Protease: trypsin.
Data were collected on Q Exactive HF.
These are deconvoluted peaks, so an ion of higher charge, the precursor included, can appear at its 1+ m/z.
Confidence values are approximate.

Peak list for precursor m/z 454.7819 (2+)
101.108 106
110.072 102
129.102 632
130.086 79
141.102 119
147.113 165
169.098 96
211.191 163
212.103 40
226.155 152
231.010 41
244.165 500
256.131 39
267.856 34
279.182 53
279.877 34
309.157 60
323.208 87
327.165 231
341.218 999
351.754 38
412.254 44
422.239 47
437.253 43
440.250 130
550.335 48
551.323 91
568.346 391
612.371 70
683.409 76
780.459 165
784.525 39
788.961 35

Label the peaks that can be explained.
147.113: y(1)
244.165: y(2)
341.218: y(3)
612.371: y(6)
683.409: y(7)
780.459: y(8)
226.155: b(2)
568.346: b(6)
129.102: y(1)-18
130.086: y(1)-17
323.208: y(3)-18
279.182: b(3)-18
437.253: b(5)-18
550.335: b(6)-18
551.323: b(6)-17
101.108: a(1)
141.102: internal PA-28
169.098: internal PA
256.131: internal PAS
327.165: internal PASA
440.250: internal PASAL

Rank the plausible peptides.
KPASALPPK
Confidence in the match: high

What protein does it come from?
H-NS histone family protein (H16_B2256, Q0JYY6), residues 63 to 71.

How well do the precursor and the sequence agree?
Calculation gives m/z 454.7818, hence an error of +0.2 ppm.

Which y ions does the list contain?
y1, y2, y3, y6, y7 and y8.